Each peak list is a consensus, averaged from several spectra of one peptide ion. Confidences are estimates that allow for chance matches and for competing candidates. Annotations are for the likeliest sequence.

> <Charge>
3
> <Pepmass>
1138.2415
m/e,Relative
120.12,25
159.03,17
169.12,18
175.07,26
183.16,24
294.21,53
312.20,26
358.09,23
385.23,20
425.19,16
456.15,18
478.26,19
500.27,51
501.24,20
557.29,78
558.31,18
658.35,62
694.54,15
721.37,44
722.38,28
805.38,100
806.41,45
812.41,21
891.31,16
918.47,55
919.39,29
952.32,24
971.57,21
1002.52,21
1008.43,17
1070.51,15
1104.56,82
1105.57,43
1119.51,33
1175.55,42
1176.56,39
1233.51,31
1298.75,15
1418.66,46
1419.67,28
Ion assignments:
y1	175.07
y4	500.27
y5	557.29
y6	658.35
y7	805.38
y8	918.47
y9	1104.56
y10	1175.55
b5	478.26
b10	1008.43
b14	1418.66
b20++	1070.51
y3-H2O	385.23
b2-H2O	169.12
b21++ or b11-H2O	1119.51
imm(F)	120.12
imm(W)	159.03
y4 M+1	501.24
y5 M+1	558.31
y7 M+1	806.41
y8 M+1	919.39
y9 M+1	1105.57
y10 M+1	1176.56
b14 M+1	1419.67
First choice: VSPPPADSEQEPALPLTFFDVAWLFTGPVER [probable]
PTMs: none
Monoisotopic mass: 3411.7027 Da
Intensity explained: 70%
Bonds covered: 12 of 30
Residues whose order the peaks leave open: V1-P5, A6-Q10, E11-L14, P15-D20, P28-E30

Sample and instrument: Biological source: Zea mays. The spectra were recorded with HCD fragmentation. Low-resolution MS/MS; allow 0.5 m/z on fragment masses.